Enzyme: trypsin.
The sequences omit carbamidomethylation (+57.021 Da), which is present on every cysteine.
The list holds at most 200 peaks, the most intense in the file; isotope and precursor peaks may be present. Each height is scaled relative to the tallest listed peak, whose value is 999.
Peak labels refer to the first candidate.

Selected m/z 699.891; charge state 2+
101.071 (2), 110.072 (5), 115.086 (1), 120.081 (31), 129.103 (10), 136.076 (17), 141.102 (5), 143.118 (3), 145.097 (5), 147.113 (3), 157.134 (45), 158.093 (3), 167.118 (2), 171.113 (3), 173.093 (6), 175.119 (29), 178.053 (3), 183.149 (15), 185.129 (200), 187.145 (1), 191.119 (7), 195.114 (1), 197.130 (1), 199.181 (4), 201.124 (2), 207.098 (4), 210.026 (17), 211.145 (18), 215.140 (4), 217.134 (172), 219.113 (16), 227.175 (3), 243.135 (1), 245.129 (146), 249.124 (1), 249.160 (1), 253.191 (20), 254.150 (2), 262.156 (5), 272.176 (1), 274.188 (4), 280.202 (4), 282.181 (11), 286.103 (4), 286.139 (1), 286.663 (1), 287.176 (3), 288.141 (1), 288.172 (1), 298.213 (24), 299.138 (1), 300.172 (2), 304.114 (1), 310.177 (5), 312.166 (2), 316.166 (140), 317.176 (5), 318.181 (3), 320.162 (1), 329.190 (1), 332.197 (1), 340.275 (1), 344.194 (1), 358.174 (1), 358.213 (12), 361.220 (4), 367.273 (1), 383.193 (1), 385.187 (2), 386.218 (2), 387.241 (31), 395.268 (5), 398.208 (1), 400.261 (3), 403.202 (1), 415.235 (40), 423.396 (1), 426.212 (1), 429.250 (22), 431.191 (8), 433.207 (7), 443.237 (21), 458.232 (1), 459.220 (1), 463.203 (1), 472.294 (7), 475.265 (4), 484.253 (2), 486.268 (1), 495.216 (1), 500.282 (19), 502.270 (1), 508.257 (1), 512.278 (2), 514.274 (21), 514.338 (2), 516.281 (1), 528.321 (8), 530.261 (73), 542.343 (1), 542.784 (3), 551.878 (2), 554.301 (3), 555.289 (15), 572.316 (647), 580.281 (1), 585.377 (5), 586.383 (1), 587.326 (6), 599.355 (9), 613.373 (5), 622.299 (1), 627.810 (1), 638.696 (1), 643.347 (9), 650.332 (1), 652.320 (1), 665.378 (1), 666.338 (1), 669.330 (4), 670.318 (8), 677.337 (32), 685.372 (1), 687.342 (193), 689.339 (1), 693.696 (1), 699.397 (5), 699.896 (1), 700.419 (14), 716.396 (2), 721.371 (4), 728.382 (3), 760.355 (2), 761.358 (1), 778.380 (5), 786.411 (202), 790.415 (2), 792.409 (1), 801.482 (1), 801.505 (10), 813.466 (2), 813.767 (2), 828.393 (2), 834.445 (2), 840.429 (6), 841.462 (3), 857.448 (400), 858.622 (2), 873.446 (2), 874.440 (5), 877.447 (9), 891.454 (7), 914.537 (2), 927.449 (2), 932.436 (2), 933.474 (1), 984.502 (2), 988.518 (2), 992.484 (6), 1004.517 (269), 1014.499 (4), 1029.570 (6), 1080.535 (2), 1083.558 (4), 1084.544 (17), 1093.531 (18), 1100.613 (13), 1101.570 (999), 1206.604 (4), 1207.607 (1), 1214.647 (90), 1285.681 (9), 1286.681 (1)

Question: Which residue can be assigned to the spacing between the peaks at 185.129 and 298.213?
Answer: gap=113.084; residue=leucine or isoleucine (L/I); residue mass=113.084

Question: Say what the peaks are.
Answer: [(1101.570, "y10"), (572.316, "y5"), (857.448, "y8"), (1004.517, "y9"), (786.411, "y7"), (185.129, "b2"), (687.342, "y6"), (217.134, "int(PF-CO)"), (245.129, "int(PF)"), (316.166, "int(PFA)"), (1214.647, "y11"), (530.261, "int(PFAVD)"), (157.134, "a2"), (415.235, "int(PFAV)"), (120.081, "immonium F"), (175.119, "y1"), (298.213, "b3"), (429.250, "int(ALPF)"), (211.145, "int(LP)"), (1084.544, "y10-NH3"), (219.113, "int(FA)"), (555.289, "y5-NH3"), (183.149, "int(LP-CO)"), (358.213, "int(LPF)"), (282.181, "int(ALP)"), (643.347, "y12²⁺"), (1285.681, "y12"), (670.318, "y6-NH3"), (191.119, "int(FA-CO)"), (433.207, "int(FAVD)"), (840.429, "y8-NH3"), (395.268, "b4"), (613.373, "b6"), (585.377, "a6"), (274.188, "y2"), (1083.558, "y10-H2O"), (475.265, "y4"), (280.202, "b3-H2O"), (361.220, "y3"), (669.330, "y6-H2O"), (554.301, "y5-H2O"), (171.113, "int(AV)"), (318.181, "int(FAV)"), (143.118, "int(AV-CO)"), (158.093, "y1-NH3"), (167.118, "b2-H2O"), (383.193, "int(AVDP)"), (286.139, "int(AVD)"), (699.896, "precursor²⁺"), (1286.681, "y12 isotope"), (367.273, "a4"), (458.232, "y4-NH3"), (344.194, "y3-NH3"), (586.383, "a6 isotope")]

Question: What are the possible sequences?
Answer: LALPFAVDPNSVR 99%

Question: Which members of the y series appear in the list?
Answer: y1, y2, y3, y4, y5, y6, y7, y8, y9, y10, y11 and y12.

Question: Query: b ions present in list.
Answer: b2, b3, b4 and b6.

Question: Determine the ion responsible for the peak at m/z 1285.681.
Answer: Ion: y12. m/z: 1285.681. Corresponds to the last 12 residues (ALPFAVDPNSVR), charge 1+.